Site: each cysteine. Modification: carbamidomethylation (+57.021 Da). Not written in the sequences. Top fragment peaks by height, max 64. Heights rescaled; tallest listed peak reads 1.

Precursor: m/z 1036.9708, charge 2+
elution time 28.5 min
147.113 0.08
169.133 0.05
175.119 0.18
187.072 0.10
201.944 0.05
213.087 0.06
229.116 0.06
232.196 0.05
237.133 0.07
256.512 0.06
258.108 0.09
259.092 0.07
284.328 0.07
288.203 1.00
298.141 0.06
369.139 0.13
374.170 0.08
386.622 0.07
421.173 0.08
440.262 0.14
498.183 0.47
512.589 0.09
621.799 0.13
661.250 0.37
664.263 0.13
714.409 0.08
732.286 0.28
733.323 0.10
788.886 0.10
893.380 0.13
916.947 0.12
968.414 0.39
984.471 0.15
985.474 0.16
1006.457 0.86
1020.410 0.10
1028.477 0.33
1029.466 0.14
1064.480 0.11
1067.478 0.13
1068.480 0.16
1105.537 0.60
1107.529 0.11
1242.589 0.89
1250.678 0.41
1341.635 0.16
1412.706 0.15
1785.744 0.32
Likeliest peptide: (pyro)-QEAGEYAVHVLCNSEDIR
Assignment confidence: 0.99
Other contenders: none
PTMs: cyclisation to pyroglutamate on the N-terminus | Bonds covered: 11 of 17 | Taxon: Homo sapiens | Measured neutral mass: 2071.927 Da
Interpreted peaks:
175.119  y1
288.203  y2
893.380  y7
1006.457  y8
1105.537  y9
1242.589  y10
621.799  y10++
1412.706  y12
916.947  y16++
369.139  b4
498.183  b5
661.250  b6
732.286  b7
968.414  b9
1067.478  b10
1785.744  b16
213.087  a2
187.072  internal GE
229.116  internal DI
237.133  internal VH
258.108  internal EAG
421.173  internal AGEY
1068.480  b10 iso1

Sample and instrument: Origin (species): Homo sapiens. The fragmentation method was HCD.